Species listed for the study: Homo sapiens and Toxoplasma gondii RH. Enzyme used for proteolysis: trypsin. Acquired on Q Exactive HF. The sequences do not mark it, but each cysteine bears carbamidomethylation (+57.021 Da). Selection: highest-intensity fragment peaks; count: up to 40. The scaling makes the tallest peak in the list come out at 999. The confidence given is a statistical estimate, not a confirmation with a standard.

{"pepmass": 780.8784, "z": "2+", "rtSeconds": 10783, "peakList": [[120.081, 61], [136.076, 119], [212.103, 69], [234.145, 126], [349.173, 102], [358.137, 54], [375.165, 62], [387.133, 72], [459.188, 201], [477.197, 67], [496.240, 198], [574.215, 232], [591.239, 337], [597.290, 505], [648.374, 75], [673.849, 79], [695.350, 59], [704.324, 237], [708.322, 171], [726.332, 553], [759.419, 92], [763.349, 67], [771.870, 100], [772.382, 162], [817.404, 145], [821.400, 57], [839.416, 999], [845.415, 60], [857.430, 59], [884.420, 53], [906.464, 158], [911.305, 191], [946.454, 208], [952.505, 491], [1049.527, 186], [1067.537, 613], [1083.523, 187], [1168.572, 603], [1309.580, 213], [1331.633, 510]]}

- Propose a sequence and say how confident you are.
  QTYTDILETFDSK
Conf.: 99%

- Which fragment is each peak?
  imm. F 120.081
imm. Y 136.076
b2-18 212.103
y2 234.145
y3 349.173
b3-18 375.165
b4-17 477.197
y4 496.240
b5-18 591.239
y5 597.290
b6-18 704.324
y6-18 708.322
y6 726.332
parent-18^2 771.870
b7-18 817.404
y7-18 821.400
y7 839.416
b8-18 946.454
y8 952.505
y9-18 1049.527
y9 1067.537
y10 1168.572
y11 1331.633

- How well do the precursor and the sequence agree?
  The computed m/z is 780.8750; the error is therefore +4.3 ppm.

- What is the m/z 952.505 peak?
  m/z: 952.505 | Ion: y8 | Description: the last 8 residues (ILETFDSK), charge 1+

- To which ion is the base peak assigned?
  The peak at m/z 839.416 is the ion y7, which here means the last 7 residues (LETFDSK), charge 1+.

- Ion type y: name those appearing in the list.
  y2, y3, y4, y5, y6, y7, y8, y9, y10 and y11.